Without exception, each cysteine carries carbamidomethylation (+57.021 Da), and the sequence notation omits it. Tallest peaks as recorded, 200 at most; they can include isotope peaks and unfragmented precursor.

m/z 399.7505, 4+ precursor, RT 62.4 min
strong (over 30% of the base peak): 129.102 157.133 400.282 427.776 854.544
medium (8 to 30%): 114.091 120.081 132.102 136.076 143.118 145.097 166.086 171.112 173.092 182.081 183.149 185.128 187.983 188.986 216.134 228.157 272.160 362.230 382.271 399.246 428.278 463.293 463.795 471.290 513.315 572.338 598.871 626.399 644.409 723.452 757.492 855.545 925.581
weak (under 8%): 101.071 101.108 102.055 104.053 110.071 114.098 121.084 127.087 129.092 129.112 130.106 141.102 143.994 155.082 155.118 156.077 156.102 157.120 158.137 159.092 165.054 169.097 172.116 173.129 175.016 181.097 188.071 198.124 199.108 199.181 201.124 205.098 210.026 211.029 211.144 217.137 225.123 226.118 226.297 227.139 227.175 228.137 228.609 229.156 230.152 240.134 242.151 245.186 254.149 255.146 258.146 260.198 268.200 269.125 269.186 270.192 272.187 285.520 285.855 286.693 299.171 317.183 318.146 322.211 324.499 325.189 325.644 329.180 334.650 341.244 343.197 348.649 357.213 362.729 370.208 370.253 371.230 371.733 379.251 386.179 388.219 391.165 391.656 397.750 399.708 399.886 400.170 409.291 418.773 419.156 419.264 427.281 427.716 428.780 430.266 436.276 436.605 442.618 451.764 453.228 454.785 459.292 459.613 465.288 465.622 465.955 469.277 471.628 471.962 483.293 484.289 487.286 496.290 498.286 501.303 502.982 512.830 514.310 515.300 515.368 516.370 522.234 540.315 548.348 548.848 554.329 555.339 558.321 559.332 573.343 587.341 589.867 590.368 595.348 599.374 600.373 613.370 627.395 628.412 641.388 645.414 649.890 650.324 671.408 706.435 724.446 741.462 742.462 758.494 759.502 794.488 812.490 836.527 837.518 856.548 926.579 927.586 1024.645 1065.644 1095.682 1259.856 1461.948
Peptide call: AISKTAVAPIERVKL 99%
Mods: none; Elemental formula: C72H130N20O20; Precursor mass error: -2.6 ppm; Intensity explained: 57%; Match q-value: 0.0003; Measured neutral mass: 1594.973 Da; Cleavage: one end was not made by the enzyme
Peak identities: 101.108: immonium K, 102.055: immonium E, 114.091: y1-H2O, 129.112: immonium R, 132.102: y1, 141.102: int(AP-CO), 143.118: int(AV-CO), 145.097: int(TA-CO), 155.082: int(TA-H2O), 157.133: a2, 158.137: a2 isotope, 169.097: int(AP), 171.112: int(AV), 172.116: int(AV) isotope, 173.092: int(TA), 173.129: int(IS-CO), 183.149: int(PI-CO), 185.128: b2, 198.124: int(SK-H2O), 201.124: int(IS), 211.144: int(PI), 216.134: int(SK), 217.137: int(SK) isotope, 230.152: int(KT), 242.151: b5-H2O 2+, 254.149: b3-H2O, 260.198: y2, 272.160: b3, 285.520: y7 3+, 285.855: y7 3+ isotope, 299.171: int(SKT-H2O), 317.183: int(SKT), 343.197: int(TAVA), 379.251: y6 2+, 388.219: int(SKTA), 418.773: y7-H2O 2+, 419.264: y7-NH3 2+, 427.776: y7 2+, 428.278: y7 2+ isotope, 428.780: y7 2+ 2nd isotope, 430.266: int(ISKT), 454.785: y8-NH3 2+, 463.293: y8 2+, 463.795: y8 2+ isotope, 471.290: y13 3+, 471.628: y13 3+ isotope, 471.962: y13 3+ 2nd isotope, 483.293: b5-H2O, 496.290: int(PIER), 501.303: b5, 512.830: y9 2+, 513.315: int(ERVK), 515.368: y4, 516.370: y4 isotope, 548.348: y10 2+, 548.848: y10 2+ isotope, 554.329: b6-H2O, 572.338: b6, 573.343: b6 isotope, 589.867: y11-H2O 2+, 590.368: y11-H2O 2+ isotope, 598.871: y11 2+, 599.374: y11 2+ isotope, 626.399: y5-H2O, 644.409: y5, 645.414: y5 isotope, 671.408: b7, 706.435: y13 2+, 723.452: int(PIERVK), 757.492: y6, 758.494: y6 isotope, 759.502: y6 2nd isotope, 836.527: y7-H2O, 837.518: y7-NH3, 854.544: y7, 855.545: y7 isotope, 856.548: y7 2nd isotope, 925.581: y8, 926.579: y8 isotope, 927.586: y8 2nd isotope, 1024.645: y9, 1095.682: y10

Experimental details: The biological source of the sample is Homo sapiens. Sample conditions: material: prefrontal cortex, sarkosyl-insoluble filament extract; clinical group: FTLD-TDP type C; extract: sarkosyl-insoluble, chymotrypsin digest; fraction: 1. Protease: chymotrypsin. The mass spectrometer used was Q Exactive Plus, with HCD as the fragmentation method.